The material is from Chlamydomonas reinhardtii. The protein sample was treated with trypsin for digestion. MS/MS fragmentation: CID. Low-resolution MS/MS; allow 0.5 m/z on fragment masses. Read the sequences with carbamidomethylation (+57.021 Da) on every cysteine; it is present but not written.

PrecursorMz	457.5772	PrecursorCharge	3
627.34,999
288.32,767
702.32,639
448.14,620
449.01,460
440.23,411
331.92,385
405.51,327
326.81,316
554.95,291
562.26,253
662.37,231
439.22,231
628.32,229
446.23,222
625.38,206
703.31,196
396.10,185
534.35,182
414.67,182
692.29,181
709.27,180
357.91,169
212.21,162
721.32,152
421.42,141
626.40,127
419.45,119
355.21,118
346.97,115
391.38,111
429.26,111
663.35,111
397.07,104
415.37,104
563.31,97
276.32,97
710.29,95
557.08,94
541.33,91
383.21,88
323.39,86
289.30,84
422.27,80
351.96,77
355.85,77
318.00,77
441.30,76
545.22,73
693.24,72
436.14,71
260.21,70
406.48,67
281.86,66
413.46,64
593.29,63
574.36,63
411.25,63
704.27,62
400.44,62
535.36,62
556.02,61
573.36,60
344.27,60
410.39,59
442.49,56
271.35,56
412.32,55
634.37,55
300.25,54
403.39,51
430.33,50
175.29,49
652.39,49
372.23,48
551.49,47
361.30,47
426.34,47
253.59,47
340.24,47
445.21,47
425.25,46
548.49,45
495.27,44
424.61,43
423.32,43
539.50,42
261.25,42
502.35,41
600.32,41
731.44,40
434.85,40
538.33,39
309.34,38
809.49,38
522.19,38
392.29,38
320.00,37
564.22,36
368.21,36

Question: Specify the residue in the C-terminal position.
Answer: That is arginine (R).

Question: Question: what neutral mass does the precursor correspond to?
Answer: First m/z − 1.00728, then × 3: 1369.710 Da.

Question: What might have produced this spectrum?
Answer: LHAVLQFNGDTR
Reliability: 99%

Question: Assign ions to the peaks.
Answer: y4 (448.14); y5 (562.26); y6 (709.27); y6++ (355.21); y7++ (419.45); b5 (534.35); b6 (662.37); b6++ (331.92); b7 (809.49); b7++ (405.51); y6-NH3 (692.29); b5 isotope (535.36); y5 isotope (563.31); b6 isotope (663.35); y6-NH3 isotope (693.24); y6 isotope (710.29)